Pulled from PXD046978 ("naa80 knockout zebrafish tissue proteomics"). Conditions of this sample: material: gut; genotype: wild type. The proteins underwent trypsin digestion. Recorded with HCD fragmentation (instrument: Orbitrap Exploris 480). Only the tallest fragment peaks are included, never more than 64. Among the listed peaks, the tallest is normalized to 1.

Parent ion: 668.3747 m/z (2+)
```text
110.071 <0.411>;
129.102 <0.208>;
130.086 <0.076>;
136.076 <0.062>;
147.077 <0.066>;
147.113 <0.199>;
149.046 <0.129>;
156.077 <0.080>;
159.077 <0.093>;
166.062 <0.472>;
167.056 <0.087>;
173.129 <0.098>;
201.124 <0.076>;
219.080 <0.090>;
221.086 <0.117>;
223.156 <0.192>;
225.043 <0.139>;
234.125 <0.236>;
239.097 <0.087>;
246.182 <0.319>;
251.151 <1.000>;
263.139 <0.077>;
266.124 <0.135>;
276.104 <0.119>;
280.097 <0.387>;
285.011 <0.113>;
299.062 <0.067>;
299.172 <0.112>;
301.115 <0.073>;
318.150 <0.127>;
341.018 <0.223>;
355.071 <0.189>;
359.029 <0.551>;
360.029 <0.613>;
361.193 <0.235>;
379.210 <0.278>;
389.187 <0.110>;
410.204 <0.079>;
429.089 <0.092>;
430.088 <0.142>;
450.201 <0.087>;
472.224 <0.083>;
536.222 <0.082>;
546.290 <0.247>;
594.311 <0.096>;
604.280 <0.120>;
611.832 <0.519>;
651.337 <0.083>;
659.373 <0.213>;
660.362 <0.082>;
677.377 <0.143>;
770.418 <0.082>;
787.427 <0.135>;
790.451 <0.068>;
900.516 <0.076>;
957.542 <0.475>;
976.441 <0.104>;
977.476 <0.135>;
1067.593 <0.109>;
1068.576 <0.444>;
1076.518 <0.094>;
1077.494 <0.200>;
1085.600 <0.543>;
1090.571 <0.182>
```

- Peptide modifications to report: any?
  No modifications to list.

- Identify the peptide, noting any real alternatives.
  1) IHQGIQIGQDVK (0.99)

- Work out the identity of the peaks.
  110.071: immonium H, 129.102: y1-H2O, 130.086: y1-NH3, 147.113: y1, 223.156: a2, 246.182: y2, 251.151: b2, 266.124: internal-HQ, 299.172: internal-QGI, 301.115: internal-GQD, 379.210: b3, 546.290: y5, 611.832: y11++, 659.373: y6, 677.377: b6, 787.427: y7, 900.516: y8, 957.542: y9, 1067.593: y10-H2O, 1068.576: y10-NH3, 1085.600: y10, 1090.571: b10

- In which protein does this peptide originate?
  glycine hydroxymethyltransferase (shmt2, A9LDD9), residues 436 to 447.

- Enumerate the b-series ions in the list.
  b2, b3, b6 and b10.

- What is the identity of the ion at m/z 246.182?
  m/z: 246.182 | Ion: y2 | Description: the last 2 residues (VK), charge 1+

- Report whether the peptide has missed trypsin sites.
  No, none.